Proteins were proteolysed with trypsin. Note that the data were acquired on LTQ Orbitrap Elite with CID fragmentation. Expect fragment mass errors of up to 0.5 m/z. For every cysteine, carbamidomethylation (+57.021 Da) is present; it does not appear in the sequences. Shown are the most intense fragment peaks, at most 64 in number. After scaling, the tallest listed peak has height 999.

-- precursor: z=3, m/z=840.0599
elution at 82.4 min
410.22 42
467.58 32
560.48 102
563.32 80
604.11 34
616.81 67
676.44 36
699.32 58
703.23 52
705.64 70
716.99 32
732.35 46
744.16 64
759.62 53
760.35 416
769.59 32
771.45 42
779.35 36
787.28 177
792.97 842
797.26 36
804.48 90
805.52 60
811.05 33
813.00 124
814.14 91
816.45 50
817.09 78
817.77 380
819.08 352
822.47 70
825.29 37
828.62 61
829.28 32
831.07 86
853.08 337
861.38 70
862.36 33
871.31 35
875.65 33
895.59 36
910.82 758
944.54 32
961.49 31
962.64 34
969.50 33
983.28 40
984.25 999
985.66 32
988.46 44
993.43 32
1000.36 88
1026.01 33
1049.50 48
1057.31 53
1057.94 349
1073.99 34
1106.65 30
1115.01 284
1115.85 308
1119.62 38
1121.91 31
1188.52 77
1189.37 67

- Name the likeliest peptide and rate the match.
  AAFDM(ox)FDADGGGDISVKELGTVMR
ID confidence: almost certain

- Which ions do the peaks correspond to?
  560.48 → y10++
563.32 → y5+
676.44 → y6+
699.32 → b6+
760.35 → y15++
787.28 → y7-H2O+ or y22-NH3+++
792.97 → y22+++
817.77 → y16++
853.08 → y17++
910.82 → y18++
984.25 → y19++
1000.36 → b9+
1057.94 → y20++ or b21++
1115.01 → y21++
1119.62 → y10+
1188.52 → y22++

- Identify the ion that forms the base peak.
  At m/z 984.25: y19++, corresponding to the last 19 residues (FDADGGGDISVKELGTVMR), charge 2+.

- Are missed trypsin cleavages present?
  Number missed: 1, directly after K17.

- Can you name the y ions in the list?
  y5, y6, y10, y15, y16, y17, y18, y19, y21 and y22.